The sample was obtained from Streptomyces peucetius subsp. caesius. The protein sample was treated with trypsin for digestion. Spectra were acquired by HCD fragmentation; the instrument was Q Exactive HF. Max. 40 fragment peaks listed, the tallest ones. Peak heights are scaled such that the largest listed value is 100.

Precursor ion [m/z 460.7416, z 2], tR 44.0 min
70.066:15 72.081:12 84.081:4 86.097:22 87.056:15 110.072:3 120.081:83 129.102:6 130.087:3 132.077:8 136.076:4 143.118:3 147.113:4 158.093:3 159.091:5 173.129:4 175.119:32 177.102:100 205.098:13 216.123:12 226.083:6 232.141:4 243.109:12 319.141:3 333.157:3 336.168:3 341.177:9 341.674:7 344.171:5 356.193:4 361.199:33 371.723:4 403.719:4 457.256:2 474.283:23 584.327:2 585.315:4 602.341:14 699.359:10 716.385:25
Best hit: GFNQLWR
Probability correct: 0.99
Modifications: none
Calculated monoisotopic mass: 919.4664 Da
Precursor mass error: +2.4 ppm
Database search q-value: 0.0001
Organism: Streptomyces peucetius
Observed mass: 919.469 Da
Fragment annotation:
70.066 15 none
72.081 12 none
84.081 4 none
86.097 22 L/I immonium
87.056 15 N immonium
110.072 3 none
120.081 83 F immonium
129.102 6 none
130.087 3 none
132.077 8 none
136.076 4 none
143.118 3 none
147.113 4 none
158.093 3 y(1)-NH3
159.091 5 W immonium
173.129 4 none
175.119 32 y(1)
177.102 100 a(2)
205.098 13 b(2)
216.123 12 none
226.083 6 none
232.141 4 none
243.109 12 int(NQ)
319.141 3 b(3)
333.157 3 none
336.168 3 none
341.177 9 none
341.674 7 none
344.171 5 y(2)-NH3
356.193 4 int(NQL)
361.199 33 y(2)
371.723 4 none
403.719 4 none
457.256 2 y(3)-NH3
474.283 23 y(3)
584.327 2 y(4)-H2O
585.315 4 y(4)-NH3
602.341 14 y(4)
699.359 10 y(5)-NH3
716.385 25 y(5)